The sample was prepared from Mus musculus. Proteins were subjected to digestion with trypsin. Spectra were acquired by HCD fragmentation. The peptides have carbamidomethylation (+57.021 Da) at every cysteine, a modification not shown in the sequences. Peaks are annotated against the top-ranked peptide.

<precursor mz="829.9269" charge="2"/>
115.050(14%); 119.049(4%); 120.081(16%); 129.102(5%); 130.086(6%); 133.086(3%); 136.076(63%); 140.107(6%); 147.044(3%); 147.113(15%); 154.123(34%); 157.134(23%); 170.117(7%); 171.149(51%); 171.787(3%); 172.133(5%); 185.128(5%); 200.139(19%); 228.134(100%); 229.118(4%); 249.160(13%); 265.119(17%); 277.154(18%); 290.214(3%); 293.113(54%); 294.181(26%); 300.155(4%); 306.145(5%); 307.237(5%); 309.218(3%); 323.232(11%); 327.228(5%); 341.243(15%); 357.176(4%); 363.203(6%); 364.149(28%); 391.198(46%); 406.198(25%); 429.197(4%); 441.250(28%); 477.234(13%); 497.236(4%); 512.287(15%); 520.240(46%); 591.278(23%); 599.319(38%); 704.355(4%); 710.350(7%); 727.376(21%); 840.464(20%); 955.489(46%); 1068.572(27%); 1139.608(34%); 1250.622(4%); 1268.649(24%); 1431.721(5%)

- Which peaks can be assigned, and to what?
  115.05 [b1], 120.08 [imm F], 129.10 [y1-H2O], 130.09 [y1-NH3], 136.08 [imm Y], 147.11 [y1], 157.13 [int AL-CO], 185.13 [int AL], 200.14 [a2], 228.13 [b2], 229.12 [int LD], 265.12 [int YE-CO], 277.15 [y2-NH3], 293.11 [int YE], 294.18 [y2], 300.16 [int ALD], 306.15 [int SAF], 357.18 [int DLQ], 363.20 [a3], 364.15 [int YEA], 391.20 [b3], 406.20 [int LYE], 429.20 [int EALD], 441.25 [y3], 477.23 [int LYEA], 512.29 [y4], 520.24 [b4], 591.28 [b5], 599.32 [y5], 704.36 [b6], 710.35 [y6-NH3], 727.38 [y6], 840.46 [y7], 955.49 [y8], 1068.57 [y9], 1139.61 [y10], 1268.65 [y11], 1431.72 [y12]

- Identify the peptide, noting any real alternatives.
  #1 [+43.0058]-ALYEALDLQSAFFK	fairly confident

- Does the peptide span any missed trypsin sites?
  Missed cleavages: none.

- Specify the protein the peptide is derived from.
  Farnesyl pyrophosphate synthase (Fdps, Q920E5), residues 303 to 316.

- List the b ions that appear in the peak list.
  b1, b2, b3, b4, b5 and b6.